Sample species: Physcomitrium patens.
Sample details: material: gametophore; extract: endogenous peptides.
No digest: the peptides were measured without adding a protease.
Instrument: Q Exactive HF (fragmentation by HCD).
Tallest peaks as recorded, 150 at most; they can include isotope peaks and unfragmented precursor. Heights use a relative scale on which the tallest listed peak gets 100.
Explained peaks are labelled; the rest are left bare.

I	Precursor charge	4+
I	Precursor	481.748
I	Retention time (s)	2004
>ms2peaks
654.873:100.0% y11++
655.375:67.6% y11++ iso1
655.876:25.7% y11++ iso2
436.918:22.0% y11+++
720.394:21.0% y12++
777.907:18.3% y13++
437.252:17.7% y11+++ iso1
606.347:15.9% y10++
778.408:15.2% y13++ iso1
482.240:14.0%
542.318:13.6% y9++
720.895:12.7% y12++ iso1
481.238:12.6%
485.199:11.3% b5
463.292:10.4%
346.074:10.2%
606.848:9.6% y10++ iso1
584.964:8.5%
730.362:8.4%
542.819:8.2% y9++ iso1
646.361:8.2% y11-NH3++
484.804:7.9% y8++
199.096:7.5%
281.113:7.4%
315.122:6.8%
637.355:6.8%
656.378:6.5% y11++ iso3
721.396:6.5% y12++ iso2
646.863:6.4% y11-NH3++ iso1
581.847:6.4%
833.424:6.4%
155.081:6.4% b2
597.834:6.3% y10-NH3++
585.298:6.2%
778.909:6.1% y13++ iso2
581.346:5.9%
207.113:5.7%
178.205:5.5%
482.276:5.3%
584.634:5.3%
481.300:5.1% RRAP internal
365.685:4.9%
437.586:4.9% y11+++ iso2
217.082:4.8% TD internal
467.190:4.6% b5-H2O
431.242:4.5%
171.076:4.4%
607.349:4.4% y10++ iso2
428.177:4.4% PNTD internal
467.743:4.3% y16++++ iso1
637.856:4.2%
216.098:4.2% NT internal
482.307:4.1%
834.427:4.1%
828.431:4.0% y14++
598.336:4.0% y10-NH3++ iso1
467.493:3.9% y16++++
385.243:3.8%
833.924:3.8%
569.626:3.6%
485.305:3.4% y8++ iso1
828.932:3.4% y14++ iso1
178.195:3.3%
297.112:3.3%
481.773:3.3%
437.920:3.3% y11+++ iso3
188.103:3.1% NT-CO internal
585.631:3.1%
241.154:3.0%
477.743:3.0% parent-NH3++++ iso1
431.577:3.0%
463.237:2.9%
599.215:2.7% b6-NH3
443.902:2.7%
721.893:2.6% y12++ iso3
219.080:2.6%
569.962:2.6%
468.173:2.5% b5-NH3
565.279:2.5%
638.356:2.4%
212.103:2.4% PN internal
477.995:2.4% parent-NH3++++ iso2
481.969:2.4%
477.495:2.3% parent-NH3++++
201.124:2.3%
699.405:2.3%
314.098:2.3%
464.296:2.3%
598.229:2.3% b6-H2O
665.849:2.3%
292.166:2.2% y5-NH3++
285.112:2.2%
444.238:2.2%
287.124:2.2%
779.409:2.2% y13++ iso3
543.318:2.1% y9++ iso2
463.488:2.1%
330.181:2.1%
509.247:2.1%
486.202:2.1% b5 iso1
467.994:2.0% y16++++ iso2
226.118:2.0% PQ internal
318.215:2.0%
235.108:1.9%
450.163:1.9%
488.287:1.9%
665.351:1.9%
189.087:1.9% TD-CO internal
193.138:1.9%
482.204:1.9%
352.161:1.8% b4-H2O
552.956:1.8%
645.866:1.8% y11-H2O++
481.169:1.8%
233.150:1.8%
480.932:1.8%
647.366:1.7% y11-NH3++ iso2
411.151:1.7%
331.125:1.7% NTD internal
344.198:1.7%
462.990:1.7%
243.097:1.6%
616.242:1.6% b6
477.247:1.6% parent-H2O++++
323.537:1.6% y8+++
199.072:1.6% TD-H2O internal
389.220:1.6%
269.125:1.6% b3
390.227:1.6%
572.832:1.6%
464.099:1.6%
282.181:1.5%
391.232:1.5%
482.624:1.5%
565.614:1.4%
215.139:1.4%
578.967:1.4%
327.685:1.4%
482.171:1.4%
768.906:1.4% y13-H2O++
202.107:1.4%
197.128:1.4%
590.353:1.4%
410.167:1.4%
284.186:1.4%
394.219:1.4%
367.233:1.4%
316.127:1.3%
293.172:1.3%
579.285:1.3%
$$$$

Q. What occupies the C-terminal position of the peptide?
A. Glutamate, written E.

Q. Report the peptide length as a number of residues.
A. Residue count: 17.

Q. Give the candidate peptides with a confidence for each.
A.
* GPNTDMPQDVLRRAPKE (99%)